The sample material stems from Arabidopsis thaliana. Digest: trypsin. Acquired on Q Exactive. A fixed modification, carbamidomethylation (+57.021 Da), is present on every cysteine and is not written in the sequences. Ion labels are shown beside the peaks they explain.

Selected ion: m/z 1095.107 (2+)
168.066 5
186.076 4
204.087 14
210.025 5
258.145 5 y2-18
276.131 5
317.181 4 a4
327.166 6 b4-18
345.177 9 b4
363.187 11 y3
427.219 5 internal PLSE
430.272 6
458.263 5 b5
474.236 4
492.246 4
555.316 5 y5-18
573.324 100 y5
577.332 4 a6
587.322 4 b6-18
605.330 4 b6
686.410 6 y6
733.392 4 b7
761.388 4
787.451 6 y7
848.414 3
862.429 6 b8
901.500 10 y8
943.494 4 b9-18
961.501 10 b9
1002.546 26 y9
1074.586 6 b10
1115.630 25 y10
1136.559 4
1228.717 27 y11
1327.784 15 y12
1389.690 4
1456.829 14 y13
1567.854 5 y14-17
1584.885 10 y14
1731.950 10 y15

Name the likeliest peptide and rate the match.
{"LSSGLFQEVIITNTIPLSEK": 0.99}

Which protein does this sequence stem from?
Ribose-phosphate pyrophosphokinase 5, chloroplastic (PRS5, O64888), residues 336 to 355 (shared; other genes: 1).